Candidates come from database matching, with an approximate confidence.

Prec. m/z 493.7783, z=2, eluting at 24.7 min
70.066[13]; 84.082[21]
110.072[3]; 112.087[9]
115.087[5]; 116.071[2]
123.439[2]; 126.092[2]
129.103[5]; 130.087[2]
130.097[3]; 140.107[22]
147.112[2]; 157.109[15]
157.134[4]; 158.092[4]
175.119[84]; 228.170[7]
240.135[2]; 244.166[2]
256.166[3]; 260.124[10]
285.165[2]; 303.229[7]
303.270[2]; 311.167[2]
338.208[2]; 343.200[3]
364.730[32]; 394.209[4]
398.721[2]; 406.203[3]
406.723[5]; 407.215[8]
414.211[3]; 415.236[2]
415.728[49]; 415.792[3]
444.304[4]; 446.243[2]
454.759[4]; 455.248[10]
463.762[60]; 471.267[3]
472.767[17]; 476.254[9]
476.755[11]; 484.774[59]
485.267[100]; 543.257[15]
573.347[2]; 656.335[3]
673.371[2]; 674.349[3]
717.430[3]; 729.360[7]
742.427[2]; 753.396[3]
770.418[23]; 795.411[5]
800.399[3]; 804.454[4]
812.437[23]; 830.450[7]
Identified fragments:
y1+ 175.119
y3+ 444.304
y4+ 573.347
y6+ 830.450
y6++ 415.728
b2+ 285.165
b3+ 414.211
b4+ 543.257
b5+ 656.335
b6+ 812.437
b6++ 406.723
y1-H2O+ 157.109
y1-NH3+ 158.092
y6-NH3++ 407.215
b6-NH3+ 795.411
precursor-H2O++ 484.774
precursor-NH3++ 485.267
imm. R-NH3 112.087
Candidate: RQEELRR
Estimated confidence: 90%
Other candidates: none
PTMs: none | Calculated monoisotopic mass: 985.5417 Da | Stretches of unproven order: none

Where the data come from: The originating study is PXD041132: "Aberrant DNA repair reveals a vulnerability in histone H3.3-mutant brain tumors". The specimen is from Homo sapiens. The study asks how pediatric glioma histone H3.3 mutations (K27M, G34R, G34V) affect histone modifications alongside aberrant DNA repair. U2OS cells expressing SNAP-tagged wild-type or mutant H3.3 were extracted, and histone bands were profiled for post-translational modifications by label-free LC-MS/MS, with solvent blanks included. Recorded for this sample: strain: U2OS; material: cells (histone gel bands from total extract). The protein sample was treated with trypsin for digestion. Mass spectrometer Q Exactive HF, fragmentation HCD.